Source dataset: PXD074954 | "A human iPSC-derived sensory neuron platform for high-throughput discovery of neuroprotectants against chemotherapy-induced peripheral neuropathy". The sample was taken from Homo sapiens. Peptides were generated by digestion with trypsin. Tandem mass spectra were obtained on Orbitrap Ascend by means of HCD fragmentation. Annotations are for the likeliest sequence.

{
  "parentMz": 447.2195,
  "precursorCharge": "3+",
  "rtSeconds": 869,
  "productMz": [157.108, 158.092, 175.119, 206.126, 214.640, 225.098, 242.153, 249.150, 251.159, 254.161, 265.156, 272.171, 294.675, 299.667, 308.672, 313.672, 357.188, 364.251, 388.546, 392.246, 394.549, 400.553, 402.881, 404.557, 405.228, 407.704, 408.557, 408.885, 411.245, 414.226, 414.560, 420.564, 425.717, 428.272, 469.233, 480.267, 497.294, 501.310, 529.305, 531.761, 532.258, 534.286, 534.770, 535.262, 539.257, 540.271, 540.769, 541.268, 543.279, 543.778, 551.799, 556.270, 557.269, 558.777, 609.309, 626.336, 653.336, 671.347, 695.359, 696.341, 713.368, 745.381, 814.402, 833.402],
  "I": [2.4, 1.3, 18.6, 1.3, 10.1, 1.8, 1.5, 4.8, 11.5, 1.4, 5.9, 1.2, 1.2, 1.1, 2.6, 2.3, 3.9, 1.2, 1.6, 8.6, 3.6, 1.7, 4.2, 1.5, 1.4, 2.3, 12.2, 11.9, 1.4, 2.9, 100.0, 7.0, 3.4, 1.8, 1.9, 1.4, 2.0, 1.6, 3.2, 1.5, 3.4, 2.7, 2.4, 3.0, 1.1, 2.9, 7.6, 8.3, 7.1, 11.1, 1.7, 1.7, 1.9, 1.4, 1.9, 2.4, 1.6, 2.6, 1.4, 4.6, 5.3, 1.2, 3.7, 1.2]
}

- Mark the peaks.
  175.119 -> y(1), 428.272 -> y(3), 214.640 -> y(3)++, 392.246 -> b(1), 529.305 -> b(2), 265.156 -> b(2)++, 308.672 -> b(3)++, 745.381 -> b(4), 157.108 -> y(1)-H2O, 158.092 -> y(1)-NH3, 411.245 -> y(3)-NH3, 206.126 -> y(3)-NH3++, 497.294 -> y(4)-H3PO4, 249.150 -> y(4)-H3PO4++, 626.336 -> y(5)-H3PO4, 313.672 -> y(5)-H3PO4++, 713.368 -> y(6)-H3PO4, 357.188 -> y(6)-H3PO4++, 425.717 -> y(7)-H3PO4++, 299.667 -> b(3)-H2O++, 814.402 -> b(5)-H3PO4, 407.704 -> b(5)-H3PO4++, 534.286 -> b(7)-H3PO4++, 364.251 -> a(1), 501.310 -> a(2), 414.560 -> precursor-H3PO4+++, 225.098 -> int HS, 254.161 -> int PR

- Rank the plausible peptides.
  [TMTpro]-SHSES[Phospho]PRR (confidence 99%)

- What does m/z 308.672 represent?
  Assignment for m/z 308.672: b(3)++, i.e. the first 3 residues (SHS), charge 2+.

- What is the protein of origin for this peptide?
  Cyclin-L1 (CCNL1, Q9UK58), residues 432 to 439.